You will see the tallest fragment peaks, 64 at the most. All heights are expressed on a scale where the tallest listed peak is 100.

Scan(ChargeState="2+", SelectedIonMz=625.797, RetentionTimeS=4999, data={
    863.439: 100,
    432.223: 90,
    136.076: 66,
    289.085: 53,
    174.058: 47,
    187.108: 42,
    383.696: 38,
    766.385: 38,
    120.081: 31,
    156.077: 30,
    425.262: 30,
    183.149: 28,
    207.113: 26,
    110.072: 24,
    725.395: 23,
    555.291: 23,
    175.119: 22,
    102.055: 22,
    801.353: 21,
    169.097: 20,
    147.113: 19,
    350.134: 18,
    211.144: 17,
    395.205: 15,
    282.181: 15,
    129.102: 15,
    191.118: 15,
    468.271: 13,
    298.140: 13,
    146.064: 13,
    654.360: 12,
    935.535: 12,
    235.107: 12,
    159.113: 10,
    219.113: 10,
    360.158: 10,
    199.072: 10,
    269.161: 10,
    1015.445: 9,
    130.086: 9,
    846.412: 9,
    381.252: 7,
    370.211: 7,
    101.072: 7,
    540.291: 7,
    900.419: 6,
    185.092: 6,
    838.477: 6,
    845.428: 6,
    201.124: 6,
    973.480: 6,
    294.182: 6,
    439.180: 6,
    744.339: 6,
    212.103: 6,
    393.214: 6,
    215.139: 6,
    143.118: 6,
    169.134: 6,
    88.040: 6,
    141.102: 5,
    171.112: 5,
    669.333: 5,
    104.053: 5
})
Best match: [Acetyl]-MDVPPEDHLR
How sure: near certain, 99%
Molecular formula: C53H83N15O18S
Calculated monoisotopic mass: 1249.5761 Da
Cleavages seen: 8 of 9
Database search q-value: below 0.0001
Observed mass: 1249.579 Da
Order not fixed by the main ion series: H8-L9
What each peak is:
- 88.040: imm. D
- 102.055: imm. E
- 104.053: imm. M
- 110.072: imm. H
- 146.064: a(1)
- 174.058: b(1)
- 175.119: y(1)
- 289.085: b(2)
- 294.182: internal-VPP
- 360.158: a(3)
- 383.696: y(6)²⁺
- 425.262: y(3)
- 432.223: y(7)²⁺
- 439.180: internal-PPED
- 540.291: y(4)
- 669.333: y(5)
- 766.385: y(6)
- 845.428: y(7)-H2O
- 846.412: y(7)-NH3
- 863.439: y(7)

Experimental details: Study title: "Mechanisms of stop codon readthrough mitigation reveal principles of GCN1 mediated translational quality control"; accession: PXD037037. Organisms in this study: Caenorhabditis elegans and Homo sapiens. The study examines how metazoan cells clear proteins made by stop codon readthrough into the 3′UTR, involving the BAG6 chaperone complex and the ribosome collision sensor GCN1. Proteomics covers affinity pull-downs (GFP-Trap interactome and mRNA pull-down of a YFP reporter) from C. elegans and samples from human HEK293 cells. Enzyme: trypsin. Data were collected with HCD fragmentation on Q Exactive HF.